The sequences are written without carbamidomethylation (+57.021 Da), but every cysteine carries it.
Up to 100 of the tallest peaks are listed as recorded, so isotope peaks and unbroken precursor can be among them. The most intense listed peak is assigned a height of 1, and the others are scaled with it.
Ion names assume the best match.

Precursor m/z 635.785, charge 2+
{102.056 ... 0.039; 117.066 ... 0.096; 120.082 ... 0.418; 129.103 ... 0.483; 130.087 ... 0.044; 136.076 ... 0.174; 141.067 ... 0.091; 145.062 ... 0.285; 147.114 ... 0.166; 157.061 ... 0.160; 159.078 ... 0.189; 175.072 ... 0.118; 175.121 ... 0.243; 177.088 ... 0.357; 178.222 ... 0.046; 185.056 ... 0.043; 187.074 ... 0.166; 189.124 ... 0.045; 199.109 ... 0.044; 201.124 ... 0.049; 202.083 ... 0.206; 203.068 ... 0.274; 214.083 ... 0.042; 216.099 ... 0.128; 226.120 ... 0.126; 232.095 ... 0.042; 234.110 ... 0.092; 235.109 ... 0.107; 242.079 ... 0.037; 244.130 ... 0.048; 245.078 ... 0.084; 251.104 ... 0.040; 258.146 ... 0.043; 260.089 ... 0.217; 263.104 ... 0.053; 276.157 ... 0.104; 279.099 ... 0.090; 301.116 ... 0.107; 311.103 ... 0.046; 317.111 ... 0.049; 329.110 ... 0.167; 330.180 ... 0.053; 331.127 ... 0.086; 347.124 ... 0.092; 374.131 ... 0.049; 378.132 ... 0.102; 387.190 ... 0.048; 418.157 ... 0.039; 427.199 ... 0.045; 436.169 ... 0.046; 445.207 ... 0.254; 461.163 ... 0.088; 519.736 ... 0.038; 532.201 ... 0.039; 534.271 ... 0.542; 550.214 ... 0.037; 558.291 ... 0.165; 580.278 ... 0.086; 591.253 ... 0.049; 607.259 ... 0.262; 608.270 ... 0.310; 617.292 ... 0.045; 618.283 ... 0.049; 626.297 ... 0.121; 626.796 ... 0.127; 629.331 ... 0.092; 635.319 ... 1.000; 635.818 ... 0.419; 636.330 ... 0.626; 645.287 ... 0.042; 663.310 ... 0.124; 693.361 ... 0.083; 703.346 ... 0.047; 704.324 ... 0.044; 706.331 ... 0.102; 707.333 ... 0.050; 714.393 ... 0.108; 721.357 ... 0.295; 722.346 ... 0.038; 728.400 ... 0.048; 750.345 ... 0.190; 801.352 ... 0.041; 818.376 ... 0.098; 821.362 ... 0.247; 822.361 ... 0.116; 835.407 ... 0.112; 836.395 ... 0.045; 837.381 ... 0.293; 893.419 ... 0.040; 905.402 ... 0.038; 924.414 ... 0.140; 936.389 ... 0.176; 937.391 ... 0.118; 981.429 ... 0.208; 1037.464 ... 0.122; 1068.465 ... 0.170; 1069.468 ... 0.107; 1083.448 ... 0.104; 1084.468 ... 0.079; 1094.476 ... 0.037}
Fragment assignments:
136.076 Y immonium
159.078 y2-H2O
177.088 y2
185.056 b2-NH3
202.083 b2
216.099 y3-H2O
234.110 y3
242.079 SDG-H2O internal
260.089 SDG internal
317.111 NSD internal
330.180 b3
331.127 y4-H2O
347.124 SDGS internal
374.131 NSDG internal
418.157 y5-H2O
427.199 b4-H2O
436.169 y5
445.207 b4
532.201 y6-H2O
550.214 y6
580.278 a5
608.270 b5
645.287 y7-H2O
693.361 a6
703.346 b6-H2O
704.324 b6-NH3
721.357 b6
818.376 b7-NH3
835.407 b7
905.402 b8-NH3
1037.464 b9
1094.476 b10
Possible sequences:
1. SNKDYLNSDGSA | high
Modified residues: none | Elemental formula: C51H79N15O23 | Intensity explained: 26% | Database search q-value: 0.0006 | Measured neutral mass: 1269.555 Da | Termini: one end was not made by the enzyme | Residues the ladder does not order: S1-N2, S8-D9, S11-A12

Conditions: Conditions of this sample: run type: standard; material: synthetic tryptic peptide pool. How were the spectra acquired? On Orbitrap Fusion ETD, using HCD. The peptides are synthetic standards.